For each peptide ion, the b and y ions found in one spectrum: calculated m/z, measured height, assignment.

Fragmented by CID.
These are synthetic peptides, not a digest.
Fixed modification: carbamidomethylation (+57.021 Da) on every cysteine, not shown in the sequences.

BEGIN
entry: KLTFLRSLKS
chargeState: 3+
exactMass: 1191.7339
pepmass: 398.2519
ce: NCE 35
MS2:
234.145 [3] [y2]
242.186 [4] [b2]
295.685 [1] [y5 2+]
343.234 [1] [b3]
347.229 [1] [y3]
352.227 [6] [y6 2+]
380.247 [64] [b6 2+]
423.763 [6] [b7 2+]
425.761 [8] [y7 2+]
434.261 [1] [y4]
476.285 [83] [y8 2+]
480.305 [29] [b8 2+]
490.302 [4] [b4]
532.827 [100] [y9 2+]
544.353 [98] [b9 2+]
590.362 [1] [y5]
603.386 [1] [b5]
703.446 [1] [y6]
759.488 [1] [b6]
846.520 [5] [b7]
850.515 [1] [y7]
959.604 [3] [b8]
END

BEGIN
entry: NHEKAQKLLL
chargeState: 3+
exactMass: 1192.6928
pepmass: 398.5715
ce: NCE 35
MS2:
132.102 [32] [y1]
191.079 [1] [b3 2+]
245.186 [11] [y2]
252.109 [48] [b2]
255.127 [7] [b4 2+]
290.646 [5] [b5 2+]
307.715 [6] [y5 2+]
343.234 [19] [y6 2+]
354.675 [16] [b6 2+]
358.270 [2] [y3]
381.152 [73] [b3]
407.281 [8] [y7 2+]
418.722 [9] [b7 2+]
471.803 [100] [y8 2+]
475.264 [43] [b8 2+]
486.365 [10] [y4]
509.247 [19] [b4]
531.806 [92] [b9 2+]
580.284 [1] [b5]
614.424 [5] [y5]
685.461 [6] [y6]
708.342 [2] [b6]
813.556 [1] [y7]
836.437 [1] [b7]
949.521 [1] [b8]
END

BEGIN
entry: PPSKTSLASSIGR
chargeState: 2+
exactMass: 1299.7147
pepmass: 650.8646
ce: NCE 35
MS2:
195.113 [2] [b2]
232.140 [2] [y2]
282.145 [4] [b3]
345.224 [2] [y3]
352.208 [2] [y7 2+]
356.205 [1] [b7 2+]
410.240 [17] [b4]
432.257 [6] [y4]
435.240 [1] [b9 2+]
446.248 [1] [y9 2+]
478.756 [1] [b10 2+]
510.296 [10] [y10 2+]
511.287 [4] [b5]
519.289 [20] [y5]
535.298 [2] [b11 2+]
553.812 [12] [y11 2+]
590.326 [25] [y6]
598.320 [3] [b6]
602.338 [100] [y12 2+]
703.410 [15] [y7]
711.404 [5] [b7]
782.441 [6] [b8]
790.442 [43] [y8]
869.473 [2] [b9]
891.489 [61] [y9]
956.505 [2] [b10]
1019.584 [11] [y10]
1069.589 [3] [b11]
1106.616 [21] [y11]
1126.610 [4] [b12]
1203.669 [13] [y12]
END

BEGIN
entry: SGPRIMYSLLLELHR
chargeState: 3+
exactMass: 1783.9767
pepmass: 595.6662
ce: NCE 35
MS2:
175.119 [6] [y1]
199.611 [7] [b4 2+]
213.135 [4] [y3 2+]
242.114 [3] [b3]
256.153 [1] [b5 2+]
312.178 [14] [y2]
321.673 [2] [b6 2+]
334.198 [13] [y5 2+]
390.740 [12] [y6 2+]
398.215 [3] [b4]
403.205 [22] [b7 2+]
425.262 [35] [y3]
446.721 [6] [b8 2+]
447.282 [12] [y7 2+]
490.798 [12] [y8 2+]
503.263 [29] [b9 2+]
511.299 [9] [b5]
554.305 [86] [y4]
559.805 [28] [b10 2+]
572.330 [17] [y9 2+]
616.347 [14] [b11 2+]
642.339 [8] [b6]
667.389 [100] [y5]
680.868 [13] [b12 2+]
694.392 [9] [y11 2+]
737.410 [8] [b13 2+]
772.443 [10] [y12 2+]
780.473 [47] [y6]
805.403 [23] [b7]
805.940 [23] [b14 2+]
820.969 [6] [y13 2+]
849.480 [3] [y14 2+]
892.435 [22] [b8]
893.557 [13] [y7]
980.589 [3] [y8]
1005.519 [46] [b9]
1118.603 [16] [b10]
1143.652 [1] [y9]
1231.687 [1] [b11]
1274.693 [1] [y10]
1360.729 [2] [b12]
1473.813 [2] [b13]
END

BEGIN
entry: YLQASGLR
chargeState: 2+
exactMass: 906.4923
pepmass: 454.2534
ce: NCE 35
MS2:
175.119 [3] [y1]
216.632 [1] [y4 2+]
252.150 [1] [y5 2+]
277.155 [35] [b2]
288.203 [2] [y2]
316.180 [17] [y6 2+]
345.224 [12] [y3]
372.722 [4] [y7 2+]
405.213 [20] [b3]
432.257 [20] [y4]
476.250 [7] [b4]
503.294 [49] [y5]
563.282 [5] [b5]
620.304 [1] [b6]
631.352 [100] [y6]
733.388 [2] [b7]
744.436 [3] [y7]
END

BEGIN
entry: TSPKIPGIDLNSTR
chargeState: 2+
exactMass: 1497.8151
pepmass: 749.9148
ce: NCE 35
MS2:
276.167 [4] [y2]
286.140 [1] [b3]
341.200 [4] [b7 2+]
363.199 [2] [y3]
414.235 [6] [b4]
438.233 [3] [y8 2+]
455.256 [3] [b9 2+]
477.242 [2] [y4]
527.319 [32] [b5]
543.301 [12] [y10 2+]
590.326 [9] [y5]
607.349 [2] [y11 2+]
612.335 [13] [b12 2+]
624.372 [21] [b6]
655.875 [26] [y12 2+]
681.393 [5] [b7]
699.391 [7] [y13 2+]
705.353 [13] [y6]
794.477 [2] [b8]
818.437 [2] [y7]
875.458 [5] [y8]
909.504 [5] [b9]
972.511 [100] [y9]
1022.588 [1] [b10]
1085.595 [12] [y10]
1136.631 [1] [b11]
1213.690 [1] [y11]
1223.663 [2] [b12]
1310.743 [1] [y12]
1324.711 [3] [b13]
END

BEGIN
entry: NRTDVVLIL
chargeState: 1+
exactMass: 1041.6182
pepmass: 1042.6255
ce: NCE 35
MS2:
358.270 [1] [y3]
372.199 [4] [b3]
487.226 [89] [b4]
586.294 [20] [b5]
685.363 [17] [b6]
798.447 [64] [b7]
911.531 [100] [b8]
928.583 [4] [y8]
END

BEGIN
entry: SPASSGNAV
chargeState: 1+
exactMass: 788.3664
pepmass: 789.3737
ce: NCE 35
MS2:
256.129 [7] [b3]
303.166 [1] [y3]
343.161 [8] [b4]
360.188 [1] [y4]
430.193 [12] [b5]
447.220 [13] [y5]
487.215 [9] [b6]
534.252 [32] [y6]
601.258 [50] [b7]
605.289 [15] [y7]
672.295 [100] [b8]
702.342 [7] [y8]
END

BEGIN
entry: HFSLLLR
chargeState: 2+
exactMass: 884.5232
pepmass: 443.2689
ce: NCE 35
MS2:
175.119 [4] [y1]
285.135 [52] [b2]
288.203 [2] [y2]
299.671 [1] [b5 2+]
301.205 [1] [y5 2+]
356.213 [1] [b6 2+]
372.167 [2] [b3]
374.739 [1] [y6 2+]
401.287 [3] [y3]
485.251 [1] [b4]
514.371 [8] [y4]
598.335 [3] [b5]
601.403 [100] [y5]
711.419 [4] [b6]
748.472 [54] [y6]
END

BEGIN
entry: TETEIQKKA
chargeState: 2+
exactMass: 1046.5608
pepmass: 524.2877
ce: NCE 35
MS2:
218.150 [25] [y2]
231.098 [58] [b2]
332.145 [17] [b3]
346.245 [15] [y3]
409.243 [84] [y7 2+]
415.716 [9] [b7 2+]
461.188 [30] [b4]
473.764 [36] [y8 2+]
474.303 [10] [y4]
479.764 [100] [b8 2+]
574.272 [6] [b5]
587.388 [37] [y5]
702.330 [12] [b6]
716.430 [4] [y6]
817.478 [78] [y7]
830.425 [12] [b7]
END